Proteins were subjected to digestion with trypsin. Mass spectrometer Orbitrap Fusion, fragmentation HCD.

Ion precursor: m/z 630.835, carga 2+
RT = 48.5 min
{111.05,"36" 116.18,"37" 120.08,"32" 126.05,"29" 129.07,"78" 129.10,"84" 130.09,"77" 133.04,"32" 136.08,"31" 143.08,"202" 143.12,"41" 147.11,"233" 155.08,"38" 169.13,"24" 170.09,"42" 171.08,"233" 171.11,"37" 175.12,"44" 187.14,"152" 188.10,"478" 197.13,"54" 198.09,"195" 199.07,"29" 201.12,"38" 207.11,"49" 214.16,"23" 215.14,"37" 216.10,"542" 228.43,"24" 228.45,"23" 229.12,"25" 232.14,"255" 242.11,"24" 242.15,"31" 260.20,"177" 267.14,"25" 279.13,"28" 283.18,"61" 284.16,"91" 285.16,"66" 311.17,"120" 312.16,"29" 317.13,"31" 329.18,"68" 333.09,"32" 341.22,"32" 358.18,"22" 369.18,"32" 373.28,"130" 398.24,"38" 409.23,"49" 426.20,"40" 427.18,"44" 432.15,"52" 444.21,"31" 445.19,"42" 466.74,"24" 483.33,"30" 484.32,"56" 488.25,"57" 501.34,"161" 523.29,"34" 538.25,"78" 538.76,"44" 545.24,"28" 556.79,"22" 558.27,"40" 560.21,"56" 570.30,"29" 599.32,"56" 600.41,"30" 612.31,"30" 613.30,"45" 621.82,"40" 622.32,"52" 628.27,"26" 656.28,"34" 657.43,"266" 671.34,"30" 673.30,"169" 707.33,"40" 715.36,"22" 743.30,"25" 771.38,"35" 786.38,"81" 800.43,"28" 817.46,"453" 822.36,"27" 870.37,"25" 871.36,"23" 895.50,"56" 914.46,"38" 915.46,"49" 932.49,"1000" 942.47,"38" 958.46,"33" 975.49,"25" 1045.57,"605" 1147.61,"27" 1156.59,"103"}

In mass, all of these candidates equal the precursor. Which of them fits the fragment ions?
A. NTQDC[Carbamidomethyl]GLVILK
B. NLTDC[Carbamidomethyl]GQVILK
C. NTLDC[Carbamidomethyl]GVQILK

Option C: NTLDC[Carbamidomethyl]GVQILK.

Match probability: 0.99
Fragment assignments: 147.11 -> y1, 260.20 -> y2, 373.28 -> y3, 501.34 -> y4, 600.41 -> y5, 657.43 -> y6, 817.46 -> y7, 409.23 -> y7^2, 932.49 -> y8, 1045.57 -> y9, 523.29 -> y9^2, 216.10 -> b2, 329.18 -> b3, 444.21 -> b4, 129.10 -> y1-18, 130.09 -> y1-17, 483.33 -> y4-18, 484.32 -> y4-17, 800.43 -> y7-17, 915.46 -> y8-17, 198.09 -> b2-18, 199.07 -> b2-17, 311.17 -> b3-18, 312.16 -> b3-17, 426.20 -> b4-18, 427.18 -> b4-17, 743.30 -> b7-17, 870.37 -> b8-18, 871.36 -> b8-17, 188.10 -> a2, 622.32 -> parent-17^2, 187.14 -> int TL-28, 197.13 -> int TL-18, 201.12 -> int LD-28, 214.16 -> int QI-28, 215.14 -> int TL, 229.12 -> int LD, 242.15 -> int QI, 285.16 -> int GVQ, 317.13 -> int C[Carbamidomethyl]GV, 333.09 -> int DC[Carbamidomethyl]G, 341.22 -> int VQI, 398.24 -> int GVQI, 432.15 -> int DC[Carbamidomethyl]GV, 445.19 -> int C[Carbamidomethyl]GVQ, 133.04 -> Imm-C(cam)